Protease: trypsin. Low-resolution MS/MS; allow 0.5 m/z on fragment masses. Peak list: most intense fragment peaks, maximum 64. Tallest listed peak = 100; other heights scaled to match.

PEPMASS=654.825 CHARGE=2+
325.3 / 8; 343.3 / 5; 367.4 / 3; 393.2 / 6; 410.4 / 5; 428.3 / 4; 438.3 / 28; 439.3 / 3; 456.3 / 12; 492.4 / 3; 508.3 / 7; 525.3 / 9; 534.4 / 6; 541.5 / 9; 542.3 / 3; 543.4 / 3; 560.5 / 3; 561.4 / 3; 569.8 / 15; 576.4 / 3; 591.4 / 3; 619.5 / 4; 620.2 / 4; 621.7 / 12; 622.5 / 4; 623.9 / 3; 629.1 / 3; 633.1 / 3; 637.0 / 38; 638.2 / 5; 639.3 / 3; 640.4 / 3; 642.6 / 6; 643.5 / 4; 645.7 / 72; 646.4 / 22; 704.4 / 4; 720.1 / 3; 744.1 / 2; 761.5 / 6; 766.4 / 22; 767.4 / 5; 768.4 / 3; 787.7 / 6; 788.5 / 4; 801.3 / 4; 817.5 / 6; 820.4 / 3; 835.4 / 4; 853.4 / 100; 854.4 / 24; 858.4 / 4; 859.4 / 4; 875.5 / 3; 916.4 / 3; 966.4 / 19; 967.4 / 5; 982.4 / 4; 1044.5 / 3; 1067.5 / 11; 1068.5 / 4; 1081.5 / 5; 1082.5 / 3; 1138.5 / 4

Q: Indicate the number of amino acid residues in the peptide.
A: 12 amino acid residues.

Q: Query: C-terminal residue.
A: Arginine (R).

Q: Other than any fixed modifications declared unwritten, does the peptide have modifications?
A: None.

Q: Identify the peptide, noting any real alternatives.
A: GLATISEEDFAR (almost certain)

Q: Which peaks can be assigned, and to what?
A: {"b4-H2O": 325.3, "b4": 343.3, "y3": 393.2, "a5": 428.3, "b5-H2O": 438.3, "b5-H2O M+1": 439.3, "b5": 456.3, "y4": 508.3, "b6-H2O": 525.3, "b6": 543.4, "y10^2": 569.8, "p-H2O^2": 645.7, "y6": 766.4, "y6 M+1": 767.4, "b8": 801.3, "y7-H2O": 835.4, "y7": 853.4, "y7 M+1": 854.4, "b9": 916.4, "y8": 966.4, "y8 M+1": 967.4, "y9": 1067.5, "y9 M+1": 1068.5, "y10": 1138.5}